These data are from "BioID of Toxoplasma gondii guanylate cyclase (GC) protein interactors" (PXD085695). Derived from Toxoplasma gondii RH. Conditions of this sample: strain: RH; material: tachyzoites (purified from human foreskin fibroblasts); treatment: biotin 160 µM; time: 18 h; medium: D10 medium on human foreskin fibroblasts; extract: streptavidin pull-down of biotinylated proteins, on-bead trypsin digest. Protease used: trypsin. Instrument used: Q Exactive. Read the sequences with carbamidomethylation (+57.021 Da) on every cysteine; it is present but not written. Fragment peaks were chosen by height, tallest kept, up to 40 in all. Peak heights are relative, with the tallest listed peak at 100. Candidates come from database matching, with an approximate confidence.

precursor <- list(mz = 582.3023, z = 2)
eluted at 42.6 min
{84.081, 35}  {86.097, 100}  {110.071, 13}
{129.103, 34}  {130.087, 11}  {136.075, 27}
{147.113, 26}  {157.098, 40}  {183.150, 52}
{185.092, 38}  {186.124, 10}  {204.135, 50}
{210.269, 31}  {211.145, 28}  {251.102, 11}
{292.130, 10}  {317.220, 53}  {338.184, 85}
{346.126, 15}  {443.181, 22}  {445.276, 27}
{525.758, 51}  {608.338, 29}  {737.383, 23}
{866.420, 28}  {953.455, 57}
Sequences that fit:
  LPSEEYQLGK: 99%
Modified residues: none
Molecular formula: C52H82N12O18
Matched intensity: 82%
Species: Toxoplasma gondii
Stretches of unproven order: none
Fragment ions:
{84.081, 35} [immonium K-NH3]  {86.097, 100} [immonium L/I]  {110.071, 13} [?]
{129.103, 34} [y1-H2O]  {130.087, 11} [y1-NH3]  {136.075, 27} [immonium Y]
{147.113, 26} [y1]  {157.098, 40} [PS-CO internal]  {183.150, 52} [a2]
{185.092, 38} [PS internal]  {186.124, 10} [y2-H2O]  {204.135, 50} [y2]
{210.269, 31} [?]  {211.145, 28} [b2]  {251.102, 11} [?]
{292.130, 10} [YQ internal]  {317.220, 53} [y3]  {338.184, 85} [?]
{346.126, 15} [SEE internal]  {443.181, 22} [?]  {445.276, 27} [y4]
{525.758, 51} [y9^2+]  {608.338, 29} [y5]  {737.383, 23} [y6]
{866.420, 28} [y7]  {953.455, 57} [y8]